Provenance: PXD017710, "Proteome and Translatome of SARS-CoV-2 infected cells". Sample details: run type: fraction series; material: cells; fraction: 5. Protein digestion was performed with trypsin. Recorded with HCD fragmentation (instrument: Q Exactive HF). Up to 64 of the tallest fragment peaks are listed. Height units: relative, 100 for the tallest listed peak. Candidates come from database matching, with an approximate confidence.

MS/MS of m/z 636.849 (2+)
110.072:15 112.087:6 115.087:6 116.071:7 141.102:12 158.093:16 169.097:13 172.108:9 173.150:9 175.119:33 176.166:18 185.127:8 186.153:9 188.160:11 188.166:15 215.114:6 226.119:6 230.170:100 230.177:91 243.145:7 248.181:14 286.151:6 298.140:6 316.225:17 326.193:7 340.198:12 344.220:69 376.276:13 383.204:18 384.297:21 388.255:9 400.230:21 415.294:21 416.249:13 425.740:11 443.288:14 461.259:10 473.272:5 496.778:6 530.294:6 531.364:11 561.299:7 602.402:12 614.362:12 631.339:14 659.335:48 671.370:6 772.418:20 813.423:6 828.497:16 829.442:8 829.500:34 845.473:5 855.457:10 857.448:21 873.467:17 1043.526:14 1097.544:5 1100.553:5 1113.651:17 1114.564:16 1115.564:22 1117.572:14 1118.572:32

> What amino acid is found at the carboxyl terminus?
It is arginine (R).

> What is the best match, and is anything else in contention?
(tmt)-WGGELTPAGR
Estimated confidence: 0.99

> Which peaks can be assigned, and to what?
112.087 R-NH3 immonium | 158.093 y1-NH3 | 175.119 y1 | 215.114 y2-NH3 | 226.119 internal PAG | 230.170 intact tag | 286.151 y3-NH3 | 383.204 y4-NH3 | 388.255 a1 | 400.230 y4 | 416.249 b1 | 473.272 b2 | 530.294 b3 | 614.362 y6 | 631.339 a4 | 659.335 b4 | 772.418 b5 | 845.473 a6 | 855.457 b6-H2O | 857.448 y9 | 873.467 b6

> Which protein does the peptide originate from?
Inositol hexakisphosphate and diphosphoinositol-pentakisphosphate kinase 1 (PPIP5K1, Q6PFW1), residues 523 to 532 (other genes whose proteins hold it: 1).

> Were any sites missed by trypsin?
Zero missed sites.